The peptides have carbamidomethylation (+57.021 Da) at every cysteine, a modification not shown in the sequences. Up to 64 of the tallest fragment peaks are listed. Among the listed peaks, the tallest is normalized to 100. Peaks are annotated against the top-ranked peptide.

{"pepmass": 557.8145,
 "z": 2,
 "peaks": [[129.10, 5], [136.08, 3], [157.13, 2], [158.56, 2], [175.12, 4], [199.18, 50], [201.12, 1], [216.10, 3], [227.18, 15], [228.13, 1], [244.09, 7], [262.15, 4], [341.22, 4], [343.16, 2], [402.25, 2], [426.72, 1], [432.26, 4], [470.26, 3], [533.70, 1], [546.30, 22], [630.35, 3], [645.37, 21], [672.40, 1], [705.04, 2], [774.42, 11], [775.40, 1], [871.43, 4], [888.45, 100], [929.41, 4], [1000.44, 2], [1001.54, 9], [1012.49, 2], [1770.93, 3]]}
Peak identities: y8 888.45, a2 199.18, y5 546.30, y6 645.37, b2 227.18, y7 774.42, y9 1001.54, int(NE) 244.09, y4 432.26, b3 341.22, y1 175.12, y8-NH3 871.43, y2 262.15, b4 470.26, int(NE-CO) 216.10, int(NEV) 343.16, int(IN) 228.13, int(IS) 201.12
Interpretation: IINEVNGISR (prob. 0.99)
Theoretical neutral mass: 1113.6142 Da
Precursor error: +0.2 ppm
Share of listed intensity explained: 89%
Cleavages seen: 8 of 9
Source protein: GMP synthase [glutamine-hydrolyzing] (guaA, P64295)
Species: Escherichia coli

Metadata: Source species: Escherichia coli. The sample: strain: chi1488 (minicell-producing); material: minicells (cell poles); extract: anti-GFP pull-down of MS2-GFP-bound RNA, on-bead tryptic digest. The proteins underwent trypsin digestion. MS instrument: Q Exactive Plus. Note that fragments of known charge are reported as if singly charged.